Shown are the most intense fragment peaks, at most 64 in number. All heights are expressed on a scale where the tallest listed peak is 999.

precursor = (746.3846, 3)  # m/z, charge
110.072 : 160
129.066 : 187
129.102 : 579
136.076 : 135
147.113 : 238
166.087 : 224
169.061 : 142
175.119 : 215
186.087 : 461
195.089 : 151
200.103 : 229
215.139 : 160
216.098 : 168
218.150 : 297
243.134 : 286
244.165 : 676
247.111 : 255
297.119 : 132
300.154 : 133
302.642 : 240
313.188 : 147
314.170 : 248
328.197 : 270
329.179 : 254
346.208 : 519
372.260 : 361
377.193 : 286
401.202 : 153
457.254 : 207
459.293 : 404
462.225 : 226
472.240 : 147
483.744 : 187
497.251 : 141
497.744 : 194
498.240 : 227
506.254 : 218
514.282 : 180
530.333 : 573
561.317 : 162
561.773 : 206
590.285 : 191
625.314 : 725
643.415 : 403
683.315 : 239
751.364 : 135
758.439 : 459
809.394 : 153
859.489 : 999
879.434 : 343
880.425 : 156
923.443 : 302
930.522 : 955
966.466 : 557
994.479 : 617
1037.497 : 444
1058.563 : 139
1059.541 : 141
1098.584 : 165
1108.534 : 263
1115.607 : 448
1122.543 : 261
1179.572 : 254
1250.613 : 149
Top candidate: VM[Oxidation]IHQPSGGAQGQATDIAIQAK
Certainty: 0.99
Also possible: -
Modified residues: oxidation on M2 | Formula: C94H157N29O32S | Theoretical neutral mass: 2236.1270 Da | Precursor error: +2.2 ppm | Bonds covered: 17 of 21 | Source protein: ATP-dependent Clp protease proteolytic subunit (LOC100822145, I1IBV3) | Taxon: Brachypodium distachyon | Observed mass: 2236.132 Da | Order not fixed by the main ion series: V1-M2, I3-H4, P6-S7
Fragment annotation:
- 147.113: y_1
- 218.150: y_2
- 346.208: y_3
- 459.293: y_4
- 530.333: y_5
- 643.415: y_6
- 758.439: y_7
- 859.489: y_8
- 930.522: y_9
- 1115.607: y_11
- 247.111: b_2
- 497.251: b_4
- 625.314: b_5
- 809.394: b_7
- 923.443: b_9
- 462.225: b_9²⁺
- 994.479: b_10
- 497.744: b_10²⁺
- 1122.543: b_11
- 561.773: b_11²⁺
- 1179.572: b_12
- 590.285: b_12²⁺
- 129.102: y_1-H2O
- 328.197: y_3-H2O
- 329.179: y_3-NH3
- 457.254: y_9-NH3²⁺
- 1098.584: y_11-NH3
- 561.317: b_5-CH4SO
- 1037.497: b_21-NH3²⁺
- 129.066: internal GA
- 186.087: internal QG
- 200.103: internal AQ
- 300.154: internal DIA
- 313.188: internal AIQ
- 401.202: internal ATDI
- 110.072: H immonium
Probable second peptide in the scan: LEAAAASGASFSSAPR (2+), giving y_1 175.119, b_2 243.134, b_3 314.170, y_9 879.434, y_10 966.466, y_12 1108.534, y_14 1250.613

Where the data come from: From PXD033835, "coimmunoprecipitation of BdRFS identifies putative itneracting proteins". This one is from Brachypodium distachyon. Proteolysis was carried out with trypsin. Mass spectrometer Q Exactive HF, fragmentation HCD.